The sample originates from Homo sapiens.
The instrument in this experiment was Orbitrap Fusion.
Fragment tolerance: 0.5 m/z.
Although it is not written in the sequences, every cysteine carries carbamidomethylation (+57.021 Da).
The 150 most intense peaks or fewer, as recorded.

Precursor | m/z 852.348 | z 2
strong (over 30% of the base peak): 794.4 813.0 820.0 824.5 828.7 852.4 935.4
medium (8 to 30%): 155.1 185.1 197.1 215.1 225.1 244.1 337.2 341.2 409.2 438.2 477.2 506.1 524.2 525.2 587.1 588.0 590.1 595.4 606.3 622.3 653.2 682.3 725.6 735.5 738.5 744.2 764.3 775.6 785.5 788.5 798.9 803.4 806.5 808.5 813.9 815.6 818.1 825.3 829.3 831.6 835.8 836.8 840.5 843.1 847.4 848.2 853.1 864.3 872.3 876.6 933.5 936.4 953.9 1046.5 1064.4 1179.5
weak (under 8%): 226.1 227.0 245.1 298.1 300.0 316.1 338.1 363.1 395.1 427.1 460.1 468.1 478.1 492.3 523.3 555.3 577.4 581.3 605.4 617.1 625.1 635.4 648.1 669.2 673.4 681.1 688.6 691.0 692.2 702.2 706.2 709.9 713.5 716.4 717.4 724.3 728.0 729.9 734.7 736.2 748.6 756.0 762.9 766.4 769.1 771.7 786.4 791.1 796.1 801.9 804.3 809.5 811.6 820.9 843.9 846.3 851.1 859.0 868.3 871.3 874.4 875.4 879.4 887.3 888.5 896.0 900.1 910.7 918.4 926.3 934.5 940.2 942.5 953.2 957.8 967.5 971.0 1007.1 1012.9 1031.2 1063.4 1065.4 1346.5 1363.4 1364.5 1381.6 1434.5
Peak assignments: {"935.4": "y8", "803.4": "precursor-H3PO4^2+", "341.2": "y3", "1064.4": "y9", "847.4": "y7-NH3", "864.3": "y7", "735.5": "y6", "682.3": "y12-H3PO4^2+ or b11^2+", "477.2": "y4", "215.1": "a2", "622.3": "b5-H2O", "155.1": "y1", "936.4": "y8 isotope", "606.3": "y5", "848.2": "y7-NH3 isotope", "225.1": "b2-H2O", "1179.5": "y10", "1046.5": "y9-H2O", "717.4": "y6-H2O", "846.3": "y7-H2O", "871.3": "b8-H3PO4", "1065.4": "y9 isotope", "427.1": "b4-H3PO4", "918.4": "y8-NH3", "769.1": "b6", "1346.5": "b11-NH3"}
Rank 1: EIS[+79.9663]DDEAEEEK[+8.0142]GEK[+8.0142]
Certainty: 0.99
PTMs: phosphorylation on S3, a heavy SILAC label on K11 and a heavy SILAC label on K14 | Intensity explained: 20% | Cleavages seen: 9 of 13 | Stretches of unproven order: E1-D4, G12-E13